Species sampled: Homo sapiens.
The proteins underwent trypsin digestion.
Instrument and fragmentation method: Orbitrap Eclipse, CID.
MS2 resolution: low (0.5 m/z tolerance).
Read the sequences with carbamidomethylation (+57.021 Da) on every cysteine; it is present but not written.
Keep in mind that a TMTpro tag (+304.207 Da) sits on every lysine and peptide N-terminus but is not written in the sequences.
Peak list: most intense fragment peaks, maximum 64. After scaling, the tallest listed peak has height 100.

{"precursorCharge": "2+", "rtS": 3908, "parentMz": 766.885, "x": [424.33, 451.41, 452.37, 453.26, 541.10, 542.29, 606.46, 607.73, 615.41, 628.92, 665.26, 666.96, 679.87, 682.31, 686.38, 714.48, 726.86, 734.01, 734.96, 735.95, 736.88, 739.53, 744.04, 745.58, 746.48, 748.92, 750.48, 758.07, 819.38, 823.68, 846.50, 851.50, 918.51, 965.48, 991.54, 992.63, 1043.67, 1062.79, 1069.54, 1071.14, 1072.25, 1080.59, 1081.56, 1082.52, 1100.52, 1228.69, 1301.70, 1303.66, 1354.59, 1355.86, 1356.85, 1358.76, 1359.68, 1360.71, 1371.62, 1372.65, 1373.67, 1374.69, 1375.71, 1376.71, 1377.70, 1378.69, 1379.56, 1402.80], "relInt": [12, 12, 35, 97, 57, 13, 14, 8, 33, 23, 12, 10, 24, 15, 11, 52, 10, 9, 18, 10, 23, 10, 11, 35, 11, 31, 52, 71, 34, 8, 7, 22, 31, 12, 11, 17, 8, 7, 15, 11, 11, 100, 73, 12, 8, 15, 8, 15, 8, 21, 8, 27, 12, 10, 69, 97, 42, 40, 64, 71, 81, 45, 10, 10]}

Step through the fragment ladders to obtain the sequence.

The precursor has m/z 766.885 and charge 2+, which gives a neutral mass of 1531.755 Da.

The y ions, taken from the C-terminus, build up from water plus a proton (19.018):
y 453.26: +434.24 = an unresolved gap
y 682.31: +229.05 = a gap that fits D + N, or Q + T (order open)
y 819.38: +137.07 = H
y 918.51: +99.13 = V
y 1081.56: +163.05 = Y
Between the last y ion and the whole peptide (MH+): 451.20 = F with the terminal +304.21

Start at 1.007 (a proton) and follow the b series from the N-terminus:
b1 452.37: +451.36 = F with the terminal +304.21
b2 615.41: +163.04 = Y
b3 714.48: +99.07 = V
b4 851.50: +137.02 = H
b5 965.48: +113.98 = N
b6 1080.59: +115.11 = D
b8 1358.76: +278.17 = a gap that fits D + Y, or F + M, or M + M(+15.99) (order open)
From the last b ion to the whole peptide (MH+, less water): 155.99 = R

The steps fix FYVHND{278.17}R, where a mass stands for residues that they leave open.

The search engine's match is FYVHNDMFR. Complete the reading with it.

The gap of 278.17 is MF, calculated 278.109.
The peptide's calculated mass is 1531.757 Da.

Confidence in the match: 0.99
Fragment matches:
| m/z | ion |
|---|---|
| 1080.59 | b6 |
| 453.26 | y3 |
| 1081.56 | y8 |
| 758.07 | parent-H2O++ |
| 541.10 | b6++ or y8++ |
| 714.48 | b3 |
| 452.37 | b1 |
| 819.38 | y6 |
| 615.41 | b2 |
| 918.51 | y7 |
| 1358.76 | b8 |
| 679.87 | b8++ |
| 851.50 | b4 |
| 682.31 | y5 |
| 606.46 | b7++ |
| 424.33 | a1 |
| 1082.52 | y8 iso1 |
| 1359.68 | b8 iso1 |
| 965.48 | b5 |
| 686.38 | a3 |
| 823.68 | a4 |
| 1062.79 | b6-H2O |